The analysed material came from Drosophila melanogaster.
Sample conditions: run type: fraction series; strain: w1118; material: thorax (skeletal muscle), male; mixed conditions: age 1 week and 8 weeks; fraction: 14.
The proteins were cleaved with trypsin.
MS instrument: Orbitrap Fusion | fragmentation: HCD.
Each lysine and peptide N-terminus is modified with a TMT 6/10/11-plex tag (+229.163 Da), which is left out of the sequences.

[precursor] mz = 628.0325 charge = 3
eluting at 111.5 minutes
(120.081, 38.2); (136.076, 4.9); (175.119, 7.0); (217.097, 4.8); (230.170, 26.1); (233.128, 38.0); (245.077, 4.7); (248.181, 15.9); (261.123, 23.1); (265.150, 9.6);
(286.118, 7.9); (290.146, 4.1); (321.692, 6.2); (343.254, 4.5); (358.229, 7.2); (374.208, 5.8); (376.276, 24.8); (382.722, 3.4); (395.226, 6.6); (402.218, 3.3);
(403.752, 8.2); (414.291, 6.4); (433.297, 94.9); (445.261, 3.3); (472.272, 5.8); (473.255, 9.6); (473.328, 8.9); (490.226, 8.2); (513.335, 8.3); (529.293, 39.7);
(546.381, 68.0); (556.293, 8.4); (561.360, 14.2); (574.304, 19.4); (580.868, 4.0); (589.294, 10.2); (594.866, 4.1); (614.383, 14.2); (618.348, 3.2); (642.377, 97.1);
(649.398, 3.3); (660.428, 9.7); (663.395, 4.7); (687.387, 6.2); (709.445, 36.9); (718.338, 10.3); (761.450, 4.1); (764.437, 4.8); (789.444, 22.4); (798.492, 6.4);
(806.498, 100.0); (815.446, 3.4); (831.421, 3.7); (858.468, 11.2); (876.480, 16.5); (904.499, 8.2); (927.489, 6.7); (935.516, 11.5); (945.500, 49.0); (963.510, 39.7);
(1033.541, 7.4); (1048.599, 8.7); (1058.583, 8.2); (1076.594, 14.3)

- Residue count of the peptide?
  13 residues.

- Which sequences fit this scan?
  QNGLFSSLPYLGK - confident

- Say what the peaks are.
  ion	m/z
y5	806.50
b4	642.38
y2	433.30
y3	546.38
b7-H2O	945.50
b3	529.29
b7	963.51
imm(F)	120.08
internal PY-CO	233.13
y4	709.45
cleaved tag	230.17
y1	376.28
internal PY	261.12
b5	789.44
b6	876.48
b8	1076.59
a4	614.38
a7	935.52
b6-H2O	858.47
a8	1048.60
y5++	403.75
b8-H2O	1058.58
b1	358.23
internal LPY	374.21
b2	472.27
imm(Y)	136.08
a5	761.45

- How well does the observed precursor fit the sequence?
  Taking 628.0328 as the calculated m/z, the error equals -0.5 ppm.

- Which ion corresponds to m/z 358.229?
  The peak at m/z 358.229 belongs to b1, i.e. the first residue (Q), charge 1+.